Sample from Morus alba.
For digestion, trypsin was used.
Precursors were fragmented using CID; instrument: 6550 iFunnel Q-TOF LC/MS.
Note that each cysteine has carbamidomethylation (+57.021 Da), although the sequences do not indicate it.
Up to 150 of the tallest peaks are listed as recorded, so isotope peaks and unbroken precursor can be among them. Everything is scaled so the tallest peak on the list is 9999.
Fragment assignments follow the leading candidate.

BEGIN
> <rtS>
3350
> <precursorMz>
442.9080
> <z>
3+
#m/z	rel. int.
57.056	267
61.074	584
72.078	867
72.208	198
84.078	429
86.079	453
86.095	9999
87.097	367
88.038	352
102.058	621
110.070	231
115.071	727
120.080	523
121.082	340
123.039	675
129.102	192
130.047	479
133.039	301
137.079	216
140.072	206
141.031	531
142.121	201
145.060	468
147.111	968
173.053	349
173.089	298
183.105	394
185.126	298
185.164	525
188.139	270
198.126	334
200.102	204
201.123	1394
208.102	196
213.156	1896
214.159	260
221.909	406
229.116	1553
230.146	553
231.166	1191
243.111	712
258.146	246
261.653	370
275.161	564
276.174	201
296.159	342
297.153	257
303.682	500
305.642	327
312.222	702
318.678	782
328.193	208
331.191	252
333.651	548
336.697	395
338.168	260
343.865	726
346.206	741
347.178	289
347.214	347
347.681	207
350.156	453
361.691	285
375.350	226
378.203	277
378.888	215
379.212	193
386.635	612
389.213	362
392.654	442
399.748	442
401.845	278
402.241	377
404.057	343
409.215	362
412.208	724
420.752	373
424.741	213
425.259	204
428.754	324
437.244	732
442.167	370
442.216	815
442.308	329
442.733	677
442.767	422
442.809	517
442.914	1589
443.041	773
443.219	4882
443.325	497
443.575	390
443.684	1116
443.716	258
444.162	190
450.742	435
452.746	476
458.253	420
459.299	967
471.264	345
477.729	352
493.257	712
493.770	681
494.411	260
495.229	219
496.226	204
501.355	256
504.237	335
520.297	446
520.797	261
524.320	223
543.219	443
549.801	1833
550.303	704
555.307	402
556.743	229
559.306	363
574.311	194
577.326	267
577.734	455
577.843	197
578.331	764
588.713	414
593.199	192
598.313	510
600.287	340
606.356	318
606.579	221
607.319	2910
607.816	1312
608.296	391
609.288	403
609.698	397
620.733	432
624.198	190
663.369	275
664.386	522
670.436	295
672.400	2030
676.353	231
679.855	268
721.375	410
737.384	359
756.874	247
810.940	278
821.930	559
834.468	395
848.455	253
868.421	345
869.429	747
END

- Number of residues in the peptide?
  The peptide has 12 residues.

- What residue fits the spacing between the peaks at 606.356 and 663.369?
  Taking the difference yields 57.013, in agreement with glycine (G), residue mass 57.021.

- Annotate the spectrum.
  147.11 y1, 346.21 y3, 230.15 y4^2, 606.36 y5, 303.68 y5^2, 663.37 y6, 848.46 y8, 493.26 y9^2, 549.80 y10^2, 607.32 y11^2, 229.12 b2, 297.15 b5^2, 868.42 b8, 129.10 y1-H2O, 258.15 y2-NH3, 328.19 y3-H2O, 598.31 y11-H2O^2, 201.12 a2, 389.21 internal AGFL, 86.10 L/I immonium, 88.04 D immonium, 110.07 H immonium, 120.08 F immonium, 550.30 y10^2+i, 607.82 y11^2+i

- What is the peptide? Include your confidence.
  1. LDLHNAGFLAQK	high

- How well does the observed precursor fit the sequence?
  The error is -5.3 ppm relative to the theoretical m/z of 442.9103.

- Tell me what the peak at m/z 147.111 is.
  Peak at m/z 147.111, assigned y1: the last residue (K), charge 1+.

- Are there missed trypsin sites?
  No missed sites.

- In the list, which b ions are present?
  b2, b5 and b8.